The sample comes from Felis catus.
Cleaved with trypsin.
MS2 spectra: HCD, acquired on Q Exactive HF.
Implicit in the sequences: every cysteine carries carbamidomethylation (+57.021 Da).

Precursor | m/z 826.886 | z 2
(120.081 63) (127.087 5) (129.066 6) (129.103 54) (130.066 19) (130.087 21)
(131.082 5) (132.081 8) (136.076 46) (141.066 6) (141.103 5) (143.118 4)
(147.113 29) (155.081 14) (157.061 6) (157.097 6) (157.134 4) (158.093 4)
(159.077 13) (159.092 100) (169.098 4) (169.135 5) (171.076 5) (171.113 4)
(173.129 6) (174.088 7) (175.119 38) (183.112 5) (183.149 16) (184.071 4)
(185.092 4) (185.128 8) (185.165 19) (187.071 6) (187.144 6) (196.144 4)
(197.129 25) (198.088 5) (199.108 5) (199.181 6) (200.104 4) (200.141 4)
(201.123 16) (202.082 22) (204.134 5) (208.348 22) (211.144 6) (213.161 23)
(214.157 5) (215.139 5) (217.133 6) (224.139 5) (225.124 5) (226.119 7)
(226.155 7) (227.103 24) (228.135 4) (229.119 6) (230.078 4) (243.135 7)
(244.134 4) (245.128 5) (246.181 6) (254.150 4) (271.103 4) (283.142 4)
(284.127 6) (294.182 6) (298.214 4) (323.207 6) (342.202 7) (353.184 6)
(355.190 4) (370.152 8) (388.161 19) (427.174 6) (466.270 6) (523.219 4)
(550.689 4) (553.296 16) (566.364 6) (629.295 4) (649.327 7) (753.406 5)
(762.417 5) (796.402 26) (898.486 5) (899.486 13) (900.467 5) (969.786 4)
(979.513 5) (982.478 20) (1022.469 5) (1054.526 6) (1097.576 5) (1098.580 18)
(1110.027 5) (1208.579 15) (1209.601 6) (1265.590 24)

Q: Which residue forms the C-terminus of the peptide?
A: K (lysine).

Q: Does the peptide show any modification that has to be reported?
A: No, none to report.

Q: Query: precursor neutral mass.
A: 1651.757 Da, i.e. (m/z − 1.00728) × 2.

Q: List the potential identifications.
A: NSWGPEWGWSGYVK
Estimated confidence: 99%

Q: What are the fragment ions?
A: y1 (147.113) | y2 (246.181) | y4 (466.270) | y5 (553.296) | y7 (796.402) | y8 (982.478) | y10 (1208.579) | y11 (1265.590) | b2 (202.082) | b3 (388.161) | y1-H2O (129.103) | y1-NH3 (130.087) | b2-H2O (184.071) | b3-H2O (370.152) | b4-H2O (427.174) | a2 (174.088) | immonium Y (136.076) | immonium W (159.092)